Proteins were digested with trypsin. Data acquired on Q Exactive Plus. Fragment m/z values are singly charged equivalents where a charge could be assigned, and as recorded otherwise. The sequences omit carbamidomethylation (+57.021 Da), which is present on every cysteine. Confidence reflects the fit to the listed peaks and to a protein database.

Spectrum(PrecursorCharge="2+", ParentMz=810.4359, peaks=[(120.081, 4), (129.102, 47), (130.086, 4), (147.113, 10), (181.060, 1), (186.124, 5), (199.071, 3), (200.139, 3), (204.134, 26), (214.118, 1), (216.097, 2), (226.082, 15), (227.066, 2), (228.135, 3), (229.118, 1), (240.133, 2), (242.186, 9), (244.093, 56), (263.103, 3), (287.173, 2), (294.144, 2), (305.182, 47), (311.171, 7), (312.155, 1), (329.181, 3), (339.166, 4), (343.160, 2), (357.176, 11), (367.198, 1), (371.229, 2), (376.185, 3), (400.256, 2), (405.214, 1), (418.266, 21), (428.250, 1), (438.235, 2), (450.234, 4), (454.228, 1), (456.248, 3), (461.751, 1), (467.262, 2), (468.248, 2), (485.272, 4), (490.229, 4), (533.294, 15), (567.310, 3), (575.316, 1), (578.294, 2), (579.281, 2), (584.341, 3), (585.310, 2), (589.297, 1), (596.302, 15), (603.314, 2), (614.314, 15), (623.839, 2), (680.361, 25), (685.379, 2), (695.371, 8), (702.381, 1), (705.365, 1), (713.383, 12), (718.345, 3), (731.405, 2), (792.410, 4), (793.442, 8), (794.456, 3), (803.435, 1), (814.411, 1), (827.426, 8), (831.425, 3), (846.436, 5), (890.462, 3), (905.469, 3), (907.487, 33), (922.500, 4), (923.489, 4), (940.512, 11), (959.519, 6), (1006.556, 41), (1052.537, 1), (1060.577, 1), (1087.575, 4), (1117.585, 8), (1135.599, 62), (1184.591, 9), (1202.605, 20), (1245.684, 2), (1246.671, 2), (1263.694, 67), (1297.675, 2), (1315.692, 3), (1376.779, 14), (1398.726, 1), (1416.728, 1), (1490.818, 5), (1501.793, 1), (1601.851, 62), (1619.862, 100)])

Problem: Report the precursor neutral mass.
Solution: The neutral mass is 1618.857 Da, from (m/z − 1.00728) × 2.

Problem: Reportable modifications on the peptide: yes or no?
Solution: No, none to report.

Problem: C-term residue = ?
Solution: Lysine, K.

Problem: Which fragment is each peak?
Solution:
147.11	y1
204.13	y2
305.18	y3
418.27	y4
533.29	y5
680.36	y6
793.44	y7
907.49	y8
1006.56	y9
1135.60	y10
1263.69	y11
1376.78	y12
1490.82	y13
244.09	b2
357.18	b3
485.27	b4
614.31	b5
713.38	b6
827.43	b7
940.51	b8
1087.58	b9
1202.61	b10
1315.69	b11
1416.73	b12
129.10	y1-H2O
130.09	y1-NH3
186.12	y2-H2O
287.17	y3-H2O
400.26	y4-H2O
890.46	y8-NH3
1117.59	y10-H2O
1245.68	y11-H2O
1246.67	y11-NH3
623.84	y11-NH3 2+
226.08	b2-H2O
227.07	b2-NH3
339.17	b3-H2O
467.26	b4-H2O
468.25	b4-NH3
596.30	b5-H2O
695.37	b6-H2O
405.21	b7-H2O 2+
922.50	b8-H2O
923.49	b8-NH3
461.75	b8-H2O 2+
1184.59	b10-H2O
1297.68	b11-H2O
1398.73	b12-H2O
216.10	a2
329.18	a3
1619.86	prec
200.14	int. NI-CO
214.12	int. VN
228.14	int. NI
229.12	int. EV
242.19	int. IK
263.10	int. FD
343.16	int. EVN
371.23	int. IKE
376.19	int. IFD
456.25	int. EVNI
490.23	int. NIFD
120.08	imm. F

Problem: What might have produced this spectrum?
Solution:
1. ENIKEVNIFDITGK, probability 99%

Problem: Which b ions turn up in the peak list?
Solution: b2, b3, b4, b5, b6, b7, b8, b9, b10, b11 and b12.

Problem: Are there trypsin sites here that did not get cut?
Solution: The peptide has 1, after K4.

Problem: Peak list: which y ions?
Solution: y1, y2, y3, y4, y5, y6, y7, y8, y9, y10, y11, y12 and y13.

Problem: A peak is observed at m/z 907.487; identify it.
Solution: Ion y8 is the peak at m/z 907.487: the last 8 residues (NIFDITGK), charge 1+.